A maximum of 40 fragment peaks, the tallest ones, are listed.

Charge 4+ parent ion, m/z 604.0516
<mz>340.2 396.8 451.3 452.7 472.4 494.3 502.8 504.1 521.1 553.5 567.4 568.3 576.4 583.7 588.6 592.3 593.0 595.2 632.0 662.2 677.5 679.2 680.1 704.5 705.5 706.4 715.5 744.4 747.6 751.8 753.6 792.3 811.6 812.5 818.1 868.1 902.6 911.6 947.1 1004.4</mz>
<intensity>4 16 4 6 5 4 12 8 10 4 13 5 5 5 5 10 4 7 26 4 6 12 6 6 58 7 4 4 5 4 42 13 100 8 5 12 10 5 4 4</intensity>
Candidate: (tmtpro)-LRFPAEDEFPDLSAHNNH (0.99)
Calculated monoisotopic mass: 2412.1783 Da
Precursor error: -0.4 ppm
Explained intensity: 78%
Backbone bonds with an ion: 6 of 17
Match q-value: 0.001
From protein: Creatine kinase B-type (CKB, P12277)
Taxon: Homo sapiens
Measured neutral mass: 2412.177 Da
Peak assignments: 521.1 [y(4)], 592.3 [y(5)], 679.2 [y(6)], 340.2 [y(6)^2], 792.3 [y(7)], 396.8 [y(7)^2], 1004.4 [y(9)], 502.8 [y(9)^2], 576.4 [y(10)^2], 705.5 [b(9)^2], 811.6 [b(11)^2], 868.1 [b(12)^2], 947.1 [b(14)^2], 504.1 [y(4)-NH3], 662.2 [y(6)-NH3], 902.6 [b(13)-H2O^2], 567.4 [b(7)^2 or y(10)-H2O^2], 632.0 [b(8)^2 or y(11)-H2O^2], 753.6 [b(17)^3 or b(10)^2], 680.1 [y(6) isotope]

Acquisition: The material is from Homo sapiens. Protein digestion was performed with trypsin. The instrument in this experiment was Orbitrap Eclipse; ions were fragmented by CID. Expect fragment mass errors of up to 0.5 m/z.